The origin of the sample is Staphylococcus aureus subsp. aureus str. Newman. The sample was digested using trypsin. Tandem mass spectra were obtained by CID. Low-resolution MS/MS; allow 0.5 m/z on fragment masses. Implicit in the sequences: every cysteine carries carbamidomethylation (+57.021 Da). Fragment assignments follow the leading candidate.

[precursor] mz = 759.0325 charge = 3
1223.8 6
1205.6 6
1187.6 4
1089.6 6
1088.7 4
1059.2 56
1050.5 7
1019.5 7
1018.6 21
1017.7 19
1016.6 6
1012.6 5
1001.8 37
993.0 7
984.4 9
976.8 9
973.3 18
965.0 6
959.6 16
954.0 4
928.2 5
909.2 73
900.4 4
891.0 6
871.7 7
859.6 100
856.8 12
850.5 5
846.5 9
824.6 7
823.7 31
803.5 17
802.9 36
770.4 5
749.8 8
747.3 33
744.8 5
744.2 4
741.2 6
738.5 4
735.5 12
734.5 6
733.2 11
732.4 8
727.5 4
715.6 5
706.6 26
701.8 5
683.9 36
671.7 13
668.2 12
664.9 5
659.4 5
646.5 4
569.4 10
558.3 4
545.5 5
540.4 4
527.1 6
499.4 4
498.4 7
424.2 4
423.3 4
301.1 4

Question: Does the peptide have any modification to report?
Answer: No, none to report.

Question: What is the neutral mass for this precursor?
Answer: 2274.076 Da, calculated as (m/z − 1.00728) × 3.

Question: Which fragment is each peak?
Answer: b6-H2O = 540.4, b6 = 558.3, y5 = 569.4, y17^3 = 668.2, y11^2 = 671.7, b13-H2O^2 or y18^3 = 706.6, b13^2 = 715.6, y6 = 732.4, b8 = 770.4, y13^2 = 802.9, y7 = 846.5, y14-H2O^2 = 850.5, y14^2 = 859.6, y15^2 = 909.2, y8 = 959.6, y16^2 = 973.3, y17^2 = 1001.8, y18^2 = 1059.2, y10-H2O = 1187.6, y10 = 1205.6

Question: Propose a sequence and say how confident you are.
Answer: GTDGQVLVYHDMLNYGVEHK
P(correct): 99%

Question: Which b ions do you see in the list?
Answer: b6, b8 and b13.

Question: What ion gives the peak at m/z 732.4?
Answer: m/z 732.4 is y6: the last 6 residues (YGVEHK), charge 1+.